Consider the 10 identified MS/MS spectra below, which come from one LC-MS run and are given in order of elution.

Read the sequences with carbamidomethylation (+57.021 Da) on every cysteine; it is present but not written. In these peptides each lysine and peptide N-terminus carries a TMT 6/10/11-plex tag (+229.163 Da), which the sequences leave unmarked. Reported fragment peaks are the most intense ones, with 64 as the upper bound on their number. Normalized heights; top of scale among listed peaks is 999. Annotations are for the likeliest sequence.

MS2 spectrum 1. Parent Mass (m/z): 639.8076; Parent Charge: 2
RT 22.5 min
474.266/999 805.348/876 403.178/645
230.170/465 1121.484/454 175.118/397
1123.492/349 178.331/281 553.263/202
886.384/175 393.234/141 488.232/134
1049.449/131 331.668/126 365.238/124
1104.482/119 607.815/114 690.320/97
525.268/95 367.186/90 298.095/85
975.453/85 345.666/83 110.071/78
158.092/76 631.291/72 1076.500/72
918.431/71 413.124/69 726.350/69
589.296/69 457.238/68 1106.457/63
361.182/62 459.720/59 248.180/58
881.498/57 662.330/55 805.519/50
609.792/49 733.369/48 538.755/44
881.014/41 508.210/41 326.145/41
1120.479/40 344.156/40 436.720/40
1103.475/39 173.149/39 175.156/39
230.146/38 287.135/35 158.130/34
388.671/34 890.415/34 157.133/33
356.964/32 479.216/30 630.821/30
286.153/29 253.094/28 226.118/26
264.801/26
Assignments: [(175.118, "y1"), (361.182, "y3"), (474.266, "y4"), (589.296, "y5"), (726.350, "y6"), (886.384, "y7"), (393.234, "b1"), (553.263, "b2"), (690.320, "b3"), (805.348, "b4"), (403.178, "b4(2+)"), (918.431, "b5"), (459.720, "b5(2+)"), (975.453, "b6"), (488.232, "b6(2+)"), (158.092, "y1-NH3"), (286.153, "y2-H2O"), (287.135, "y2-NH3"), (344.156, "y3-NH3"), (457.238, "y4-NH3"), (365.238, "a1"), (525.268, "a2"), (662.330, "a3"), (631.291, "parent-NH3(2+)"), (253.094, "HD internal"), (298.095, "CH internal"), (413.124, "CHD internal"), (110.071, "Imm-H"), (230.170, "cleaved tag")]
Peptide call: YCHDLGER, probability 99%

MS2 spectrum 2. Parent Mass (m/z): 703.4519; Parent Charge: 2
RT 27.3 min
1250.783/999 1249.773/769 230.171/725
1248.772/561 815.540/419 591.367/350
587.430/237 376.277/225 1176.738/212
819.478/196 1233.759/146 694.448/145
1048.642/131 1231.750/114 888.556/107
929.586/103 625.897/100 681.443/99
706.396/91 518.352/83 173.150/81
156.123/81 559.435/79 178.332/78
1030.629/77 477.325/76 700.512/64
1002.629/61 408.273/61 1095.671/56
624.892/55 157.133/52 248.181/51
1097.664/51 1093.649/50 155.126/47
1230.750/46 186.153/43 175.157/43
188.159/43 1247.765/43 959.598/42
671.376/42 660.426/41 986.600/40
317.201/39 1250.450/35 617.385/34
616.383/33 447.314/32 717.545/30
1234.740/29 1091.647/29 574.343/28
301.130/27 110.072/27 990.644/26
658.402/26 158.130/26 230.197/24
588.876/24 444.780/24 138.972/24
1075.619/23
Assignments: [(376.277, "y1"), (447.314, "y2"), (518.352, "y3"), (990.644, "y5"), (317.201, "b1"), (888.556, "b4"), (444.780, "b4(2+)"), (959.598, "b5"), (1030.629, "b6"), (694.448, "parent-H2O(2+)"), (230.171, "cleaved tag")]
Peptide call: SVKDAAK, probability 90%

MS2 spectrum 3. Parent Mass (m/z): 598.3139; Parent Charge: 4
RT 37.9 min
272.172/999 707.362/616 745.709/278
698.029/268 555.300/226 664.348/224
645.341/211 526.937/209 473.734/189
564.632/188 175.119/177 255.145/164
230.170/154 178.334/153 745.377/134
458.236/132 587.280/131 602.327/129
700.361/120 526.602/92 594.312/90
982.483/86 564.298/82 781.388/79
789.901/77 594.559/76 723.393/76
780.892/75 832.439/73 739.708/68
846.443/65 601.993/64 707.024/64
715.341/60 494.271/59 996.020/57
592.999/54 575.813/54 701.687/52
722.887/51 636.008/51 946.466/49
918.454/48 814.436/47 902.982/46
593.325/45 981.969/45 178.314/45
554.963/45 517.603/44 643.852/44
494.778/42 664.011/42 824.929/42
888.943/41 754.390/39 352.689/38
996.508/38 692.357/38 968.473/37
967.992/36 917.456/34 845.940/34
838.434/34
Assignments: [(175.119, "y1"), (272.172, "y2"), (458.236, "y4"), (587.280, "y5"), (700.361, "y6"), (722.887, "y10(2+)"), (946.466, "b6"), (473.734, "b6(2+)"), (526.602, "b9(3+)"), (845.940, "b10(2+)"), (564.298, "b10(3+)"), (601.993, "b11(3+)"), (664.011, "b13(3+)"), (707.024, "b14(3+)"), (255.145, "y2-NH3"), (555.300, "b3-NH3"), (715.341, "b4-NH3"), (643.852, "b7-NH3(2+)"), (780.892, "b9-NH3(2+)"), (230.170, "cleaved tag"), (602.327, "b11(3+)+i"), (723.393, "y10(2+)+i"), (781.388, "b9-NH3(2+)+i"), (846.443, "b10(2+)+i")]
Peptide call: GRECVDKCNLLEGEPR, probability 99%

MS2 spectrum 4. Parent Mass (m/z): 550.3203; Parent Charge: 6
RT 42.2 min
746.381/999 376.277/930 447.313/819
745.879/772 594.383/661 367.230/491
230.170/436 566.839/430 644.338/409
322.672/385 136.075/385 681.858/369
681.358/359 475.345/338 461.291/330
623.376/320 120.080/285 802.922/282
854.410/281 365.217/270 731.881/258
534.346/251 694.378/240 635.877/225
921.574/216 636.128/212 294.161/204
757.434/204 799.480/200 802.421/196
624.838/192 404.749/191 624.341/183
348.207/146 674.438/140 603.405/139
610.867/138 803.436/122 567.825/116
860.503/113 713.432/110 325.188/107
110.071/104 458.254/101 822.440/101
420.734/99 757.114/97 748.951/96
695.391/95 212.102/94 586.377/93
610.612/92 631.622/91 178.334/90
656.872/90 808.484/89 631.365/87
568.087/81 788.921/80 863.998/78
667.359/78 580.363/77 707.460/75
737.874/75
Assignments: [(376.277, "y1"), (475.345, "y2"), (603.405, "y3"), (674.438, "y4"), (860.503, "y6"), (713.432, "y9(2+)"), (748.951, "y10(2+)"), (799.480, "y11(2+)"), (863.998, "y12(2+)"), (757.114, "y15(3+)"), (367.230, "b1"), (294.161, "b3(2+)"), (644.338, "b4"), (322.672, "b4(2+)"), (458.254, "b7(2+)"), (586.377, "y3-NH3"), (420.734, "b6-H2O(2+)"), (110.071, "Imm-H"), (136.075, "Imm-Y"), (230.170, "cleaved tag")]
Peptide call: HYGGLTGLNKAETAAKHGEAQVK, probability 99%

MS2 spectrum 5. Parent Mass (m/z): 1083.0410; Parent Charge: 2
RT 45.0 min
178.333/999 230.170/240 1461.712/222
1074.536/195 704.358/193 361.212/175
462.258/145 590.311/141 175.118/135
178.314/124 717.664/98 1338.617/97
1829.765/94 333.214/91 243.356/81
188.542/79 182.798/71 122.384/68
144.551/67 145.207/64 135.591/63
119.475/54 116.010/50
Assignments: [(175.118, "y1"), (1461.712, "y12"), (361.212, "b1"), (462.258, "b2"), (590.311, "b3"), (704.358, "b4"), (1338.617, "b9-NH3"), (333.214, "a1"), (1074.536, "parent-NH3(2+)"), (230.170, "cleaved tag")]
Peptide call: MTQNPNYYNLQGISHR, probability 90%

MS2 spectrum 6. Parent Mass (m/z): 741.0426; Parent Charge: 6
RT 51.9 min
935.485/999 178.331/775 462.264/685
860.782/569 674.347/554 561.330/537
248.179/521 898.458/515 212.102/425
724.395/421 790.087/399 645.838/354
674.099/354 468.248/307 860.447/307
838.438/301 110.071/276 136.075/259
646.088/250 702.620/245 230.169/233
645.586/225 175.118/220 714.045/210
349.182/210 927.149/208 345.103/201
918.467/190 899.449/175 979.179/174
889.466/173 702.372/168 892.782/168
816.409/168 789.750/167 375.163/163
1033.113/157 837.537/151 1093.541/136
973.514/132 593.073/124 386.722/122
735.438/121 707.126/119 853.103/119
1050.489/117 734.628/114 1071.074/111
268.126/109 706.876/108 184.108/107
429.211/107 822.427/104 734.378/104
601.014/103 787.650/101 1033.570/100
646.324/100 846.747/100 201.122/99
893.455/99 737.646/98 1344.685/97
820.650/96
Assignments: [(175.118, "y1"), (349.182, "y3"), (462.264, "y4"), (561.330, "y5"), (724.395, "y6"), (838.438, "y7"), (935.485, "y8"), (468.248, "y8(2+)"), (714.045, "b13(3+)"), (789.750, "b15(3+)"), (860.447, "b17(3+)"), (898.458, "b18(3+)"), (1093.541, "b24(3+)"), (918.467, "y8-NH3"), (345.103, "GGDD internal"), (375.163, "PNY internal"), (674.347, "PNYVLS internal"), (110.071, "Imm-H"), (136.075, "Imm-Y"), (230.169, "cleaved tag"), (790.087, "b15(3+)+i"), (860.782, "b17(3+)+i")]
Peptide call: HGGYKPSDEHKTDLNPDNLQGGDDLDPNYVLSSR, probability 90%

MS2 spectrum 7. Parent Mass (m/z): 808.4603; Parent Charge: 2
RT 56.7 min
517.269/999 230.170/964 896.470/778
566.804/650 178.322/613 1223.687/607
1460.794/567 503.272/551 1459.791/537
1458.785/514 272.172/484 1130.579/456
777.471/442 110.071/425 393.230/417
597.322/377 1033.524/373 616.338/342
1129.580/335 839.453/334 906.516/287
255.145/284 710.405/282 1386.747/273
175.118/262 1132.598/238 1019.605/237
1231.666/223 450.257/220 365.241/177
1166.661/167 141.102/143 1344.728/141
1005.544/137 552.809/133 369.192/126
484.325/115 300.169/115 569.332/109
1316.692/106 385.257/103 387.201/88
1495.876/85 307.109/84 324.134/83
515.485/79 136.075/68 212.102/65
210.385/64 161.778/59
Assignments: [(175.118, "y1"), (272.172, "y2"), (385.257, "y3"), (484.325, "y4"), (777.471, "y7"), (906.516, "y8"), (1019.605, "y9"), (1166.661, "y10"), (1223.687, "y11"), (393.230, "b1"), (450.257, "b2"), (597.322, "b3"), (710.405, "b4"), (839.453, "b5"), (896.470, "b6"), (1033.524, "b7"), (517.269, "b7(2+)"), (1132.598, "b8"), (566.804, "b8(2+)"), (1231.666, "b9"), (616.338, "b9(2+)"), (255.145, "y2-NH3"), (365.241, "a1"), (569.332, "a3"), (110.071, "Imm-H"), (136.075, "Imm-Y"), (230.170, "cleaved tag")]
Peptide call: YGFIEGHVVIPR, probability 99%

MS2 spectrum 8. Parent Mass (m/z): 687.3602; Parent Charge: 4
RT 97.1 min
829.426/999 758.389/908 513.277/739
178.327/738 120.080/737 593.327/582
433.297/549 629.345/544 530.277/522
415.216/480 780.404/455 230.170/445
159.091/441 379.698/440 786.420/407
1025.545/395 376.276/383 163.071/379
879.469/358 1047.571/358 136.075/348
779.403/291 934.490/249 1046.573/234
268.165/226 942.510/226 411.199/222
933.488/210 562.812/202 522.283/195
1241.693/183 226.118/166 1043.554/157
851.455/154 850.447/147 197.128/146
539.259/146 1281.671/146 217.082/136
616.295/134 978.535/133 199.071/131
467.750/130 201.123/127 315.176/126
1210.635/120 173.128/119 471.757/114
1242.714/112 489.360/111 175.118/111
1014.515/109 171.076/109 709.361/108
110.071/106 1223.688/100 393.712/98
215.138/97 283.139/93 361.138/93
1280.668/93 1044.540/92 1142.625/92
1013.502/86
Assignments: [(163.071, "y2"), (530.277, "b4"), (629.345, "b5"), (758.389, "b6"), (829.426, "b7"), (942.510, "b8"), (1043.554, "b9"), (1142.625, "b10"), (1241.693, "b11"), (361.138, "y4-H2O"), (1025.545, "b9-H2O"), (1223.688, "b11-H2O"), (283.139, "PQG internal"), (411.199, "PQGQ internal"), (415.216, "EALT internal"), (539.259, "PQGQQ internal"), (120.080, "Imm-F"), (230.170, "cleaved tag")]
Peptide call: GGGEVEALTVVPQGQQGLAVFTSESG, probability 90%

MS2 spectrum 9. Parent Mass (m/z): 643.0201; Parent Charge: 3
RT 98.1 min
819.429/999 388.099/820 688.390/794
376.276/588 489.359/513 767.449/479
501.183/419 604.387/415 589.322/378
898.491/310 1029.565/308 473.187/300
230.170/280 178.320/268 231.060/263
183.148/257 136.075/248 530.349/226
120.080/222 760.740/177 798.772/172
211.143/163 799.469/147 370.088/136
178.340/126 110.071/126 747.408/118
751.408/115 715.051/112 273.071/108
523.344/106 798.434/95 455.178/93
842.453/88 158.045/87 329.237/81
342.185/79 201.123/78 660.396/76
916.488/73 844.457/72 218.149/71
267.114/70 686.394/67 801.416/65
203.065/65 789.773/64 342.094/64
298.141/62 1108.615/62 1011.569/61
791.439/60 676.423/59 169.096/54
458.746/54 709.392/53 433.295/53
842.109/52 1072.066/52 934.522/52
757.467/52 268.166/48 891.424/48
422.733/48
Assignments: [(376.276, "y1"), (489.359, "y2"), (604.387, "y3"), (767.449, "y4"), (898.491, "y5"), (1011.569, "y6"), (1108.615, "y7"), (329.237, "b1"), (589.322, "b3"), (688.390, "b4"), (819.429, "b5"), (916.488, "b6"), (1029.565, "b7"), (801.416, "b5-H2O"), (660.396, "a4"), (791.439, "a5"), (183.148, "PL-CO internal"), (211.143, "PL internal"), (342.185, "MPL internal"), (136.075, "Imm-Y"), (230.170, "cleaved tag")]
Peptide call: VMEVMPLMYDLK, probability 99%

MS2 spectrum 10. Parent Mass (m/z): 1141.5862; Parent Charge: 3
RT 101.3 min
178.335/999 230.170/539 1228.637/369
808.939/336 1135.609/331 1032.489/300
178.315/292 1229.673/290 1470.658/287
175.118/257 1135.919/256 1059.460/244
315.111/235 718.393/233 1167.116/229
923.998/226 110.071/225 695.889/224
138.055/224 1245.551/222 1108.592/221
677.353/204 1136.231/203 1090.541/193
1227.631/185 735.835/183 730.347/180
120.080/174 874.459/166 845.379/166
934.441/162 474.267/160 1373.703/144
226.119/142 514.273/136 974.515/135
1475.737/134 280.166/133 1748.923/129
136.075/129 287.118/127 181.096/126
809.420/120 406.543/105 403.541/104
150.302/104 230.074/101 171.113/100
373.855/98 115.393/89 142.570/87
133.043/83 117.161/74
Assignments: [(175.118, "y1"), (474.267, "y4"), (718.393, "y6"), (1090.541, "y10"), (1475.737, "y13"), (1373.703, "y22(2+)"), (677.353, "b4"), (695.889, "b8(2+)"), (808.939, "b10(2+)"), (874.459, "b11(2+)"), (923.998, "b12(2+)"), (974.515, "b13(2+)"), (1167.116, "b16(2+)"), (1135.919, "parent-NH3(3+)"), (120.080, "Imm-F"), (230.170, "cleaved tag")]
Peptide call: NFADLEKNPEMVTAWQGLSDMLPTTR, probability 90%

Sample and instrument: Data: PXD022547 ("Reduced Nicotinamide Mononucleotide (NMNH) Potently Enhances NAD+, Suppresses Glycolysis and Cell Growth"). Organism of origin: Homo sapiens. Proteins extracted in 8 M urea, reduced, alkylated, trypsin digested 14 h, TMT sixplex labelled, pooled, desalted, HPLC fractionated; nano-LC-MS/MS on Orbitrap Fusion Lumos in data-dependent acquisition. Recorded for this sample: material: cultured cells. Peptides were produced with trypsin as the protease. Spectra were recorded on Orbitrap Fusion Lumos using HCD fragmentation.